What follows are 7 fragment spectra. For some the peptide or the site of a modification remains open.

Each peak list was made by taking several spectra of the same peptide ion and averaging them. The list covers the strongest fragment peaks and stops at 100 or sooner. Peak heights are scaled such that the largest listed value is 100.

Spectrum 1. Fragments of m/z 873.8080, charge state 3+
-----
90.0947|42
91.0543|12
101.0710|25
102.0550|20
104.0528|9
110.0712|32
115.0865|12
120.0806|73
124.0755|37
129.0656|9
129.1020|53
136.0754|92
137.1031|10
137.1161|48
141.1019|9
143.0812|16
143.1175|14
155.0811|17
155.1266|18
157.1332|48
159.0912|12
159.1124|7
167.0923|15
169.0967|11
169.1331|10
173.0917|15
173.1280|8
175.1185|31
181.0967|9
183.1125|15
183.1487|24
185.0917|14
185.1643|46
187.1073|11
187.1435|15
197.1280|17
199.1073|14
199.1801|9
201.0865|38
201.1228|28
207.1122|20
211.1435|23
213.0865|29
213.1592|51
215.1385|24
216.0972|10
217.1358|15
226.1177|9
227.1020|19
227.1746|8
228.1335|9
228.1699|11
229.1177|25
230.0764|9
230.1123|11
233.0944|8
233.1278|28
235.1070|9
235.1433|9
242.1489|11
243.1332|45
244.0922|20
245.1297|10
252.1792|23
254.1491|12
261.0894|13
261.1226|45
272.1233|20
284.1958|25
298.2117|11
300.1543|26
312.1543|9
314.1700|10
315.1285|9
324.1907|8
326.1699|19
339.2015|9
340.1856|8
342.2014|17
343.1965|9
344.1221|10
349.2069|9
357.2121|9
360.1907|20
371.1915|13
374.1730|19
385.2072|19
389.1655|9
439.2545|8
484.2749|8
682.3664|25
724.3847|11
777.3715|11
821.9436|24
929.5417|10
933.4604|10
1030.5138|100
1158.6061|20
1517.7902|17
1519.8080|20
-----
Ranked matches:
1) VLALAENYQPLYAALGLHPGMLEK(+8.01), 0.60
Peaks accounted for:
immonium Y: 136.0754
b2: 213.1592
y1-18: 137.1161
a2: 185.1643
immonium H: 110.0712
y6: 682.3664
immonium Q: 101.0710
b3: 284.1958
immonium E: 102.0550
y1: 155.1266
b14: 1517.7902
immonium M: 104.0528

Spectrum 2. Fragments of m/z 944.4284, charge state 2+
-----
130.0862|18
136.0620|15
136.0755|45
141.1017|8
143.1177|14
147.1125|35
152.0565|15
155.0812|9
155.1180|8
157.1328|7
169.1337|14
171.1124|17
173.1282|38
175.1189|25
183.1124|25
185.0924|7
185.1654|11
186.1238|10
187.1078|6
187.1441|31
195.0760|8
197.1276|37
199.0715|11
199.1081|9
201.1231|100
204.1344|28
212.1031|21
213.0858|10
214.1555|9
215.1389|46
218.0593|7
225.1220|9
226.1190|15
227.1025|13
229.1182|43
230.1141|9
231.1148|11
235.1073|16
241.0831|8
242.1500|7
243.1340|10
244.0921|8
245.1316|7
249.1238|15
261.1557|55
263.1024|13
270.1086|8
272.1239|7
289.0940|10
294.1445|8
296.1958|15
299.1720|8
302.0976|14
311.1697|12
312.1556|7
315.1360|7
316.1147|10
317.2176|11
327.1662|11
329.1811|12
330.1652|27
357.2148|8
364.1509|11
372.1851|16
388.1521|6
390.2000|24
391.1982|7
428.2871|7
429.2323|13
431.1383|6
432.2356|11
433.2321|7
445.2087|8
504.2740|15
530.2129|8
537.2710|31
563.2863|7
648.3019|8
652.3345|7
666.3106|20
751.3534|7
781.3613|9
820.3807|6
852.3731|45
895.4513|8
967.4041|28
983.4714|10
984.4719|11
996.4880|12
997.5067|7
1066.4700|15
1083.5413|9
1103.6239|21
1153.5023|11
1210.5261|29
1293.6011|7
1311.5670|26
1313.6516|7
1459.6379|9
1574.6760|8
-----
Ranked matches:
1) VTIDF(+0.98)TGSVDGEEFEGGK, 0.99
Cleavages seen: 15 of 17
Peaks accounted for:
b2: 201.1231
y3: 261.1557
y8: 852.3731
a2: 173.1282
y1: 147.1125
y5: 537.2710
y12: 1210.5261
y9: 967.4041
y2: 204.1344
int. TID: 330.1652
y13: 1311.5670
b2-18: 183.1124
y4: 390.2000
y6: 666.3106
y1-17: 130.0862
y4-18: 372.1851
y10: 1066.4700
b3-18: 296.1958
int. DGE: 302.0976
b4: 429.2323
y11: 1153.5023
y2-18: 186.1238
int. GEE: 316.1147
y14: 1459.6379
y6-18: 648.3019
int. EGG: 244.0921
y15: 1574.6760
y4 M+1: 391.1982
int. TID-18: 312.1556
int. VDG: 272.1239
int. DGEE: 431.1383
y2-17: 187.1078

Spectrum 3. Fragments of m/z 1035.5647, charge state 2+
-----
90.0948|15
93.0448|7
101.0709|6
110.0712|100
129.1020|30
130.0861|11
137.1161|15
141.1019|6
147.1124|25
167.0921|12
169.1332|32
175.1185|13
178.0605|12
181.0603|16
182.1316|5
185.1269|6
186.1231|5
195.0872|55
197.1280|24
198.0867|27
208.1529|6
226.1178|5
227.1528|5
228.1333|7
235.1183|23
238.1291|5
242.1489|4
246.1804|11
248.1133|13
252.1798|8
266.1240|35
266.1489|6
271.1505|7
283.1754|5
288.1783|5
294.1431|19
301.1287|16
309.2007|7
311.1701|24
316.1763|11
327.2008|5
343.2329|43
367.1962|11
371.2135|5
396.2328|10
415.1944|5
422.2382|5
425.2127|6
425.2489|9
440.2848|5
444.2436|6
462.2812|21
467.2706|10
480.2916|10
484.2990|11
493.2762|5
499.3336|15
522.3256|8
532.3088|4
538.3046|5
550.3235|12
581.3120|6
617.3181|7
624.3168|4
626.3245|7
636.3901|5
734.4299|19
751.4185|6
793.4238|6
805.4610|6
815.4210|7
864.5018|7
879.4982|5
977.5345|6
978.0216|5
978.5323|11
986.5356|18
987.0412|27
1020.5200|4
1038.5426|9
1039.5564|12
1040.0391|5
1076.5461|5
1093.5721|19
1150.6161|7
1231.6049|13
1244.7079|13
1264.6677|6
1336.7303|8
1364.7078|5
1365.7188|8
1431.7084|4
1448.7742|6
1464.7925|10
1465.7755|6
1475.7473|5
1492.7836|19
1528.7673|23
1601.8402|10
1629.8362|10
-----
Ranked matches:
1) GHAKPYTAPVAATAPVAASGPK(+8.01), 0.99
Cleavages seen: 11 of 21
Peaks accounted for:
immonium H: 110.0712
b2: 195.0872
b3: 266.1240
b11: 1093.5721
y8: 734.4299
y1-18: 137.1161
b3-18: 248.1133
y14: 1244.7079
a2: 167.0921
y5: 467.2706
y4: 396.2328
y2: 252.1798
y3: 309.2007
b17-18(2+): 793.4238
y9: 805.4610
a3: 238.1291
b11-17: 1076.5461
y6: 538.3046
int. VAA: 242.1489

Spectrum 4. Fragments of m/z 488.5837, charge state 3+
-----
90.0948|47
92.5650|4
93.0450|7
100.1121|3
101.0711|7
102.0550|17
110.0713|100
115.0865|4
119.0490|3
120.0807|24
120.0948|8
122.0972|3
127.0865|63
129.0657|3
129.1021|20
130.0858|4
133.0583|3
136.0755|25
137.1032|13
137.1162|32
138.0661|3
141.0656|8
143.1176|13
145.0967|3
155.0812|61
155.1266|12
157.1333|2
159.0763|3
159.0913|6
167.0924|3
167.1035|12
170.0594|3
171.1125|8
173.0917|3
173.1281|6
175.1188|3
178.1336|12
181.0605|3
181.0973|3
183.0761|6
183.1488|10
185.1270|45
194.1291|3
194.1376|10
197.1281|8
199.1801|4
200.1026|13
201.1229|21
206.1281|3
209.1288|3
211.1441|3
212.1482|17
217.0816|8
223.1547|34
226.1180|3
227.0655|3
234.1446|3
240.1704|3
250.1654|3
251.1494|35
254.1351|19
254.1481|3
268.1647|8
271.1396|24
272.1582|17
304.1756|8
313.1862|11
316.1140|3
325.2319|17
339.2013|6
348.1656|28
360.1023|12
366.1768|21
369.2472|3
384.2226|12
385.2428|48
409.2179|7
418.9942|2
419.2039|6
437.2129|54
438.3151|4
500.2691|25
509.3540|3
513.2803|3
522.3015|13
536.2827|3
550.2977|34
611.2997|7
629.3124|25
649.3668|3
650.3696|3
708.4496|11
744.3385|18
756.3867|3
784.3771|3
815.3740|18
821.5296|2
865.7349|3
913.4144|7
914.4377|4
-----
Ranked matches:
1) HLDALVADEDLSR(+10.01), 0.99
Cleavages seen: 11 of 12
Peaks accounted for:
immonium H: 110.0713
b4: 437.2129
y3: 385.2428
y1: 185.1270
b2: 251.1494
b5: 550.2977
a2: 223.1547
b3-18: 348.1656
y5: 629.3124
y4: 500.2691
int. LS: 201.1229
b3: 366.1768
y7: 815.3740
y6: 744.3385
immonium E: 102.0550
y2: 272.1582
a5: 522.3015
int. VA-28: 143.1176
int. DED: 360.1023
int. VA: 171.1125
a4: 409.2179
y5-18: 611.2997
int. LS-28: 173.1281
b4-18: 419.2039
y8: 914.4377
b6: 649.3668
int. ADE: 316.1140
y2-18: 254.1481

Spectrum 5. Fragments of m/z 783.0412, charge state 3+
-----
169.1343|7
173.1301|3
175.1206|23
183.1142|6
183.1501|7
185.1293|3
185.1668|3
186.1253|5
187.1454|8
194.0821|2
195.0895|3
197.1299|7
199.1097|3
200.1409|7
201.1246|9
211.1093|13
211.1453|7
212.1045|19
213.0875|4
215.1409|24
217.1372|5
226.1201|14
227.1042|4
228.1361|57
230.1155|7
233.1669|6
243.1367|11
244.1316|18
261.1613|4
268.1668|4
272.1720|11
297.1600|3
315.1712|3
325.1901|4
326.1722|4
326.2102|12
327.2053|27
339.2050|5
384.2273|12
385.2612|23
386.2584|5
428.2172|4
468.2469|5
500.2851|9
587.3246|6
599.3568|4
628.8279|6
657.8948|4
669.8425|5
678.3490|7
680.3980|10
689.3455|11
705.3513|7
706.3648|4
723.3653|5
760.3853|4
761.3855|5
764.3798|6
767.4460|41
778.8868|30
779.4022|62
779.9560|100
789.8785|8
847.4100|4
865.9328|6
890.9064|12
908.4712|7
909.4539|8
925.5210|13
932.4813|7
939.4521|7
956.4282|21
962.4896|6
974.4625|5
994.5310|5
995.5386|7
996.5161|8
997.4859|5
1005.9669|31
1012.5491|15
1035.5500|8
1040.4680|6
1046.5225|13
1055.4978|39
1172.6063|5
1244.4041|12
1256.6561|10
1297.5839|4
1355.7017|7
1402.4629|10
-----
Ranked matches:
1) VQVVMSDM(+15.99)APNM(+15.99)SGTPAVDIPR, 0.30
2) VQVVM(+15.99)SDM(+15.99)APNMSGTPAVDIPR, 0.30
3) VQVVM(+15.99)SDMAPNM(+15.99)SGTPAVDIPR, 0.30
Peaks accounted for for the first candidate:
b2: 228.1361
y7: 767.4460
b3: 327.2053
y3: 385.2612
y1: 175.1206
y10: 1012.5491
y9: 925.5210
b2-17: 211.1093
y7(2+): 384.2273
y2: 272.1720
y4: 500.2851
a2: 200.1409
y10-18 M+1: 995.5386
y10-18: 994.5310
y3 M+1: 386.2584
y5: 599.3568
int. DIP: 326.1722
int. PAV: 268.1668

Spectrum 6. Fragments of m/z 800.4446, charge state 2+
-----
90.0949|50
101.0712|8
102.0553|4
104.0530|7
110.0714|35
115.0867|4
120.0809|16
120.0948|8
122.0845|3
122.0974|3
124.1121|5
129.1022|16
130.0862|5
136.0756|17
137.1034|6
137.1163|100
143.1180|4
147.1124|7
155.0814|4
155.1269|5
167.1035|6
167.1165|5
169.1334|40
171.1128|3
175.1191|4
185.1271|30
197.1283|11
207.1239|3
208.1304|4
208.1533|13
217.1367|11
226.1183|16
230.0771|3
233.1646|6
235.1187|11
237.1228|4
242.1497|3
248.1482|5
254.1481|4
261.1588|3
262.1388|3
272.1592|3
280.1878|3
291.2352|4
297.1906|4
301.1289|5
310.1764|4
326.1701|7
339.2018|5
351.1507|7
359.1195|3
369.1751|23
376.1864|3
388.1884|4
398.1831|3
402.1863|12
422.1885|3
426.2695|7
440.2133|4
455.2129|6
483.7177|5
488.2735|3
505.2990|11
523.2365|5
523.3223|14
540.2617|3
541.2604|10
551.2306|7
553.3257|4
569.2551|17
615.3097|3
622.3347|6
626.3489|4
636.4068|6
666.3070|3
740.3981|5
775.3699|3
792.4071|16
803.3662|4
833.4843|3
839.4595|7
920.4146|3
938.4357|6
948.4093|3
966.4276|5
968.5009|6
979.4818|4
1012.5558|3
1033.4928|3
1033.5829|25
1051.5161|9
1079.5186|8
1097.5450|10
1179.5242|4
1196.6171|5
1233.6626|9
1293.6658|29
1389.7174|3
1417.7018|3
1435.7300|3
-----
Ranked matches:
1) VAK(+8.01)PVEEVNAEIQR(+10.01), 0.90
Cleavages seen: 10 of 13
Peaks accounted for:
y1: 185.1271
y11: 1293.6658
y9: 1097.5450
immonium Q: 101.0712
y3: 426.2695
y7: 839.4595
y8: 968.5009
y10: 1196.6171
y6: 740.3981
y1-18: 167.1165
immonium E: 102.0553
a2: 143.1180
y5: 626.3489
b2: 171.1128

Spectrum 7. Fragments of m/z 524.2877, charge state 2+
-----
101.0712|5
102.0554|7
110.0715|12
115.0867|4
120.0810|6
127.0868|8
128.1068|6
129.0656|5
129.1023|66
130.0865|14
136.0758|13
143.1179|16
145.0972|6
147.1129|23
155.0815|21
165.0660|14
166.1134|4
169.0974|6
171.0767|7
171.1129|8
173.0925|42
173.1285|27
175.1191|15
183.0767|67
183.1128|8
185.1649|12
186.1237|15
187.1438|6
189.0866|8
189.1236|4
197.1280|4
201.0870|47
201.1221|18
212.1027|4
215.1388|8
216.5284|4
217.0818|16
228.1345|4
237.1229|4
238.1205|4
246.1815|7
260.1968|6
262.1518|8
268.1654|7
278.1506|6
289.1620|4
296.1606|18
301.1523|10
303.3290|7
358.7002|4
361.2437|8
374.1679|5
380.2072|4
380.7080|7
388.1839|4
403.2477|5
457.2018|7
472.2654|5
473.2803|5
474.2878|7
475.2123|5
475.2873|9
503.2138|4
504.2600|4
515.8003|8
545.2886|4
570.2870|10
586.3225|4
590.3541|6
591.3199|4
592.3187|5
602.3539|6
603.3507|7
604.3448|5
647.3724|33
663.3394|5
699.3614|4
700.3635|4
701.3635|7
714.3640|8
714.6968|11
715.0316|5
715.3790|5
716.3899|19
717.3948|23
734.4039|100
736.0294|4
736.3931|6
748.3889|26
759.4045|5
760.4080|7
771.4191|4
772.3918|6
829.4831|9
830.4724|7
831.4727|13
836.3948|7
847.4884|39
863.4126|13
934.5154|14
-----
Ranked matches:
1) (+42.01)-ASLSGTQTIK, 0.99
Cleavages seen: 8 of 9
Peaks accounted for:
y7: 734.4039
b2-18: 183.0767
y1-18: 129.1023
b2: 201.0870
a2: 173.0925
y8: 847.4884
y6: 647.3724
int. SL-28: 173.1285
y1: 147.1129
y7-18: 716.3899
int. SL: 201.1221
b3-18: 296.1606
y9: 934.5154
y1-17: 130.0865
y8-18: 829.4831
int. SL-18: 183.1128
y3: 361.2437
int. TI: 215.1388
y8-18 M+1: 830.4724
y2: 260.1968
y5: 590.3541
int. TI-28: 187.1438
immonium Q: 101.0712
int. SGTQ: 374.1679
int. GTQT: 388.1839
int. TI-18: 197.1280
y7-18(2+): 358.7002

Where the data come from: This one is from Escherichia coli. Frag. method: HCD.